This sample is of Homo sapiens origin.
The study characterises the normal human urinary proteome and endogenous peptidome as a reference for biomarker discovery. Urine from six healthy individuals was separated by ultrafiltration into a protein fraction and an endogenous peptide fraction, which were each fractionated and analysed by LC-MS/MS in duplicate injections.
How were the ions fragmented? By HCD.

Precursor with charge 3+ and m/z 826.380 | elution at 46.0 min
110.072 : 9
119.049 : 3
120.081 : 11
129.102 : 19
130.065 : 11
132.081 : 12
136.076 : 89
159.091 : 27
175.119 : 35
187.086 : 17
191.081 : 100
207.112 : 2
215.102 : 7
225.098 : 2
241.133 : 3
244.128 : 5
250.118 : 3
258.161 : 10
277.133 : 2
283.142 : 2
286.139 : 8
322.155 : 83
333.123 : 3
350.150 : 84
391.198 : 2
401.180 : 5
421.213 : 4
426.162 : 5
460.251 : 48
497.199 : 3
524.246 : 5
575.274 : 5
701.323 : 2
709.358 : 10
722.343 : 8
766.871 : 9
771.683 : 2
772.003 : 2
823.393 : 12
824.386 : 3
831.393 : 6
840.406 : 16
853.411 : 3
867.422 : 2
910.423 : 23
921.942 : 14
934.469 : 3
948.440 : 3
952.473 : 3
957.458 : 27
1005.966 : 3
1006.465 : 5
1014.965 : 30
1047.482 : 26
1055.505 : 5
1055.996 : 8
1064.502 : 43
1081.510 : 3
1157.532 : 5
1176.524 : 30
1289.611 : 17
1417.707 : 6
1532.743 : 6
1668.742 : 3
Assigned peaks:
110.072	imm(H)
120.081	imm(F)
136.076	imm(Y)
159.091	imm(W)
175.119	y1
215.102	internal-VD
225.098	internal-HS
244.128	internal-DK
286.139	internal-VDA
322.155	a2
350.150	b2
391.198	internal-FDK
401.180	internal-WVD
460.251	y4
497.199	internal-DAYF
524.246	y9++
575.274	y5
709.358	y12++
722.343	y6
766.871	y13++
823.393	y7
831.393	y14-H2O++
840.406	y14++
910.423	y8
921.942	y15++
948.440	y16-H2O++
957.458	y16++
1005.966	y17-H2O++
1006.465	y17-NH3++
1014.965	y17++
1047.482	y9
1055.505	y18-H2O++
1055.996	y18-NH3++
1064.502	y18++
1157.532	y19++
1176.524	y10
1289.611	y11
1417.707	y12
1532.743	y13
Suggested sequence: YWVDAYFDKIEHSTFDGLDR
Estimated probability: 0.90
Close rivals: n/a
Molecular formula: C115H157N27O35; Matched intensity: 77%; Species: Homo sapiens